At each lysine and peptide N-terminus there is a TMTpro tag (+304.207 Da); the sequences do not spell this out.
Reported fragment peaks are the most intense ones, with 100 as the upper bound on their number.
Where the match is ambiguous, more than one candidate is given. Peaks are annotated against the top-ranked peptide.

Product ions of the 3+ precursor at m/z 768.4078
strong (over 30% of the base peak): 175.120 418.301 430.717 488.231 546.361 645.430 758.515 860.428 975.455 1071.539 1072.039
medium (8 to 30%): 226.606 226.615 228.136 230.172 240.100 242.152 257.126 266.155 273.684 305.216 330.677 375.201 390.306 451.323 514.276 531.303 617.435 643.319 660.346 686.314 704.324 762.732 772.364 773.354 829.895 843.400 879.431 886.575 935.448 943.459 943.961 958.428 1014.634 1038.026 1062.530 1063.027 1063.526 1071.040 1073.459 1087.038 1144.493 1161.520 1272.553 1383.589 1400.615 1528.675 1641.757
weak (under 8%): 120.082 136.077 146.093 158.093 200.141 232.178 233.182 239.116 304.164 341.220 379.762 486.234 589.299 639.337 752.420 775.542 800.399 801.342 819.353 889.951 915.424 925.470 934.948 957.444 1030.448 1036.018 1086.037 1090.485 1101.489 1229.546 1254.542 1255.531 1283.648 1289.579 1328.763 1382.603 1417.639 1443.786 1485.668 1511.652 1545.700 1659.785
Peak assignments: y1-NH3 = 158.093, y1 = 175.120, internal QV-CO = 200.141, internal QV = 228.136, internal LQ = 242.152, internal QQ = 257.126, y4++ = 266.155, y2 = 304.164, intact tag = 305.216, y5++ = 330.677, internal QVL = 341.220, y3 = 375.201, a1 = 390.306, b1 = 418.301, y7++ = 430.717, internal AEER = 486.234, y8++ = 488.231, y4-NH3 = 514.276, y4 = 531.303, b2 = 546.361, a3 = 617.435, y5-NH3 = 643.319, b3 = 645.430, y5 = 660.346, b4 = 758.515, prec-NH3+++ = 762.732, y6-NH3 = 772.364, y13++ = 773.354, y14++ = 829.895, y7-NH3 = 843.400, y7 = 860.428, y15++ = 879.431, b5 = 886.575, y16-NH3++ = 934.948, y16-NH3++ isotope = 935.448, y16++ = 943.459, y16++ isotope = 943.961, y8-H2O = 957.444, y8-NH3 = 958.428, y8 = 975.455, b6 = 1014.634, y9-NH3 = 1073.459, y9 = 1090.485, y10-NH3 = 1144.493, y10 = 1161.520, y11-NH3 = 1272.553, y11 = 1289.579, b9 = 1328.763, y12-NH3 = 1400.615, y12 = 1417.639, b10 = 1443.786, y13-NH3 = 1528.675, y13 = 1545.700, y14-NH3 = 1641.757
Possible sequences: {"IQVLQQQADDAEERAER": "99%"}
Calculated monoisotopic mass: 2302.1838 Da; Precursor mass error: +7.7 ppm; Explained intensity: 68%; Bond coverage: 15 of 16; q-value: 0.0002; Residues whose order the peaks leave open: A11-E12

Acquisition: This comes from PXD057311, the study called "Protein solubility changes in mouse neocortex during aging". The sample material stems from Mus musculus. Recorded for this sample: run type: fraction series; material: neocortex; fraction: basic pH fraction 64. The protein sample was treated with trypsin for digestion. Which instrument and fragmentation? Orbitrap Exploris 480 and HCD.